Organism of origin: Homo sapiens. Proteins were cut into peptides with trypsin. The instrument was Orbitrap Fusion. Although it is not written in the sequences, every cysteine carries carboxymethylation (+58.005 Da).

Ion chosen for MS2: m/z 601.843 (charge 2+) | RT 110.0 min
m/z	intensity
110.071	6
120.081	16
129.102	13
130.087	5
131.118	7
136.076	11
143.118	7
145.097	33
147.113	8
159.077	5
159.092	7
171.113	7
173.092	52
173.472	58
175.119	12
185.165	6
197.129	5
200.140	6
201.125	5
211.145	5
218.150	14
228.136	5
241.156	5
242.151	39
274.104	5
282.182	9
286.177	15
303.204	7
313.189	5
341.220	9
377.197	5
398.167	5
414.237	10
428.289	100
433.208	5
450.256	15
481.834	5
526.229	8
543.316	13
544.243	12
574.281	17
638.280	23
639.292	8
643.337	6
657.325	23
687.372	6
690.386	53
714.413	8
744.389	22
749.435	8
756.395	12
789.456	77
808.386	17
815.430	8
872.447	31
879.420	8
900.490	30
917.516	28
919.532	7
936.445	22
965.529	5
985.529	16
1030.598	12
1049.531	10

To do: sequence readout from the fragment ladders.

Precursor m/z 601.843 at 2+ works out to 1201.671 Da neutral mass.

y ions read from the C-terminal end; the starting point is water plus a proton (19.018):
y1 147.113: +128.095 = K
y2 218.150: +71.037 = A
y4 428.289: +210.139 = a gap (could be L/I + P, in either order)
y5 543.316: +115.027 = D
y6 690.386: +147.070 = F
y7 789.456: +99.070 = V
y8 917.516: +128.060 = Q
y9 1030.598: +113.082 = L/I
The gap from the last y ion to the whole peptide (MH+) is 172.08, which corresponds to a gap (could be A + T, in either order)

b-ion ladder, read starting at the N-terminus, from a single proton (1.007):
b2 173.092: +172.085 = a gap (could be A + T, in either order)
b3 286.177: +113.085 = L/I
b4 414.237: +128.060 = Q
b? 872.447: +458.210 = a gap, left open
b? 985.529: +113.082 = L/I
From the final b ion to the full peptide (MH+, water subtracted): 199.14 = a gap (could be A + K, in either order)

Joining the ladders at b 872.447 and y 428.289: 97.05 = P

Combined: <172.085>LQVFDPLAK. These steps give only the mass of each gap. Each L may be isoleucine.

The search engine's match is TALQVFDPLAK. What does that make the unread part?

172.085 Da is TA, whose residues add up to 172.085.
Peptide mass: 1201.671 Da (calculated).

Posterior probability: 99%
Peak labels: immonium F = 120.081, y1-H2O = 129.102, y1-NH3 = 130.087, a2 = 145.097, y1 = 147.113, b2 = 173.092, y2-H2O = 200.140, y2-NH3 = 201.125, internal PL = 211.145, y2 = 218.150, internal QV = 228.136, internal LQ = 242.151, internal PLA = 282.182, b3 = 286.177, internal ALQ = 313.189, internal LQV = 341.220, b4 = 414.237, y4 = 428.289, y8-H2O(2+) = 450.256, y5 = 543.316, b6-NH3 = 643.337, y6 = 690.386, y7 = 789.456, b8 = 872.447, y8-NH3 = 900.490, y8 = 917.516, b9 = 985.529, y9 = 1030.598